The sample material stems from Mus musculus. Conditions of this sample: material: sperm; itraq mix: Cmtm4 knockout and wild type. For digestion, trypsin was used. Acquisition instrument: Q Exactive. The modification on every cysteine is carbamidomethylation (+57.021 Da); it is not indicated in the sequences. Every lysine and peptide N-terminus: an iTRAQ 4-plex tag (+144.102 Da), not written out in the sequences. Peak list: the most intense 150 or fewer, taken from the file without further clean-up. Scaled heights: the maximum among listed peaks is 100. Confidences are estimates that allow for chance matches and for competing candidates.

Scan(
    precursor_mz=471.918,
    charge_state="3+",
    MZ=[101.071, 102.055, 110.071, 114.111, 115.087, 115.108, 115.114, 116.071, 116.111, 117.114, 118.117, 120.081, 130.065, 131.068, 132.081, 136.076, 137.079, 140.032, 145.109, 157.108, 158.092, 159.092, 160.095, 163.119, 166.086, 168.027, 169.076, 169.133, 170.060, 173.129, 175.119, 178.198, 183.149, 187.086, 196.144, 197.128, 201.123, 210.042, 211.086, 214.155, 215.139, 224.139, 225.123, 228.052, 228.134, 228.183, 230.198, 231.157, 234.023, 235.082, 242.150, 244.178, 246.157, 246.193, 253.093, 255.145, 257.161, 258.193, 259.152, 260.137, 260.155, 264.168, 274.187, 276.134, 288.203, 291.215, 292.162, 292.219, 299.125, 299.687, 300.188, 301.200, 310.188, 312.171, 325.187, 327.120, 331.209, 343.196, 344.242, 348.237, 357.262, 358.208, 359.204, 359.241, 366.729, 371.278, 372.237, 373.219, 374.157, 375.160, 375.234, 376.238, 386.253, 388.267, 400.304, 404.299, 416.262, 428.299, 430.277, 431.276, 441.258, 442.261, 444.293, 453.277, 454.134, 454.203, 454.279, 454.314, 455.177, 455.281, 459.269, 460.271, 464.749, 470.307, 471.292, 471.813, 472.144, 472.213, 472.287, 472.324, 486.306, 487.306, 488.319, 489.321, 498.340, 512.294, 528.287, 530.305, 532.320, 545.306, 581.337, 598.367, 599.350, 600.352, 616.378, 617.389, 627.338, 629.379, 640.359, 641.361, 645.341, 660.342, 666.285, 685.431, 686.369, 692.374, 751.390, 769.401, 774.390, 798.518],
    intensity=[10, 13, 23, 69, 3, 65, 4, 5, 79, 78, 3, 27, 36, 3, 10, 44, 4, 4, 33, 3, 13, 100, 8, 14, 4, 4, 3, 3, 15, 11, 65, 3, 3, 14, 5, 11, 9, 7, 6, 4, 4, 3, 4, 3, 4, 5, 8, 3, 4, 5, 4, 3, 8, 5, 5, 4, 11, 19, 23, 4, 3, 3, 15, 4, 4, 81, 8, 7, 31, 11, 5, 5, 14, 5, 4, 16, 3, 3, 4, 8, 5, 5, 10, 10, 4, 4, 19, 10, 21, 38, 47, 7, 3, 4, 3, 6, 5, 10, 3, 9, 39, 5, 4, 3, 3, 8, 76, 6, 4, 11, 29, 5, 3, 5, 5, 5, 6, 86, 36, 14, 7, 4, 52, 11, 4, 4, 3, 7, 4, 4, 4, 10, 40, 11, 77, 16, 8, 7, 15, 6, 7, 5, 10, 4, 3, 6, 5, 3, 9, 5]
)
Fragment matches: 291.215 is y1; 454.279 is y2; 640.359 is y3; 769.401 is y4; 259.152 is b1; 372.237 is b2; 459.269 is b3; 774.390 is b5; 274.187 is y1-NH3; 312.171 is y3-NH3^2+; 751.390 is y4-H2O; 441.258 is b3-H2O; 627.338 is b4-H2O; 231.157 is a1; 344.242 is a2; 431.276 is a3; 102.055 is imm(E); 136.076 is imm(Y); 159.092 is imm(W); 145.109 is cleaved tag; 114.111 is tag reporter; 115.108 is tag reporter; 115.114 is tag reporter; 116.111 is tag reporter; 117.114 is tag reporter; 118.117 is tag reporter iso1; 137.079 is imm(Y) iso1; 160.095 is imm(W) iso1; 260.155 is b1 iso1; 292.219 is y1 iso1; 442.261 is b3-H2O iso1; 455.281 is y2 iso1; 460.271 is b3 iso1; 641.361 is y3 iso1
Peptide call: NLSWEWYK
Confidence in the match: 0.99
Modified residues: only the fixed ones
Chemical formula: C63[13C]6H96N14[15N]2O16
Theoretical neutral mass: 1412.7332 Da
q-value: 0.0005
Protein match: Intermembrane lipid transfer protein VPS13A (Vps13a, Q5H8C4)
Position in protein: 1294-1301
Species: Mus musculus
Stretches of unproven order: none